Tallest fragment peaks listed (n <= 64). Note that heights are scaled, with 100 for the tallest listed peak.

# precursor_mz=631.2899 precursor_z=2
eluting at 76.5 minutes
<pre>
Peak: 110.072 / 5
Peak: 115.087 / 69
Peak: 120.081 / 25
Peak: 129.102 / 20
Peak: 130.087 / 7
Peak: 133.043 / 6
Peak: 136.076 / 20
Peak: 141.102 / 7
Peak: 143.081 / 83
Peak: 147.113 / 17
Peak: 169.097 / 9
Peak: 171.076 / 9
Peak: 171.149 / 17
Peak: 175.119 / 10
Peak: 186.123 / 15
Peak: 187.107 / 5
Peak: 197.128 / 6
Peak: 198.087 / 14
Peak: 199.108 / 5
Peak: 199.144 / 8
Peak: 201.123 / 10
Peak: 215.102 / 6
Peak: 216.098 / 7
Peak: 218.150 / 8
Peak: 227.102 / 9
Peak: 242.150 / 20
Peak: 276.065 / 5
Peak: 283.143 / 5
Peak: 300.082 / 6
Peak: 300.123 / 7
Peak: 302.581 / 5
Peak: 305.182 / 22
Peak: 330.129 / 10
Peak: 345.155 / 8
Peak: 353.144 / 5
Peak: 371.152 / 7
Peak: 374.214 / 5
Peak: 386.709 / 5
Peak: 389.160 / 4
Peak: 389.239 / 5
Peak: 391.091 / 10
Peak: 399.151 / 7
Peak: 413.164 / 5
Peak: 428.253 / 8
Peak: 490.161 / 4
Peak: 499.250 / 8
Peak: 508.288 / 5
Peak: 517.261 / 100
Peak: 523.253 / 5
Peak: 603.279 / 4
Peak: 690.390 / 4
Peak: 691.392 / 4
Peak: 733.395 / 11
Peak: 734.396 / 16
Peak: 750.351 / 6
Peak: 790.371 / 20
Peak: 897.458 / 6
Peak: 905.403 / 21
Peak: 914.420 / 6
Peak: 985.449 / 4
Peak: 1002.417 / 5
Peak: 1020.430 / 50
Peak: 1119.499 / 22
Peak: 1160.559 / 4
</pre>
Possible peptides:
  (+43.01)-VVDDC(+57.02)LPDSAK, 0.75
Fragment matches: {"147.113": "y1", "218.150": "y2", "305.182": "y3", "517.261": "y5", "790.371": "y7", "905.403": "y8", "1020.430": "y9", "1119.499": "y10", "143.081": "b1", "242.150": "b2", "129.102": "y1-18", "130.087": "y1-17", "201.123": "y2-17", "499.250": "y5-18", "1002.417": "y9-18", "115.087": "a1", "187.107": "internal VD-28", "215.102": "internal VD", "276.065": "internal DC(+57.02)", "330.129": "internal VDD", "391.091": "internal DDC(+57.02)", "490.161": "internal VDDC(+57.02)", "133.043": "Imm-C(cam)"}

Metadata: Source organism: Tenebrio molitor. The study profiles the proteomes of adult yellow mealworm gonads to follow reproductive ageing. Ovaries and testes were taken from one eclosion cohort at 1, 20 and 50 days after eclosion: newly emerged adults, peak oviposition and post-peak. The sample: material: ovary; time: 1 days post-eclosion. Proteolytic enzyme: trypsin. Instrument and fragmentation method: Q Exactive HF, HCD.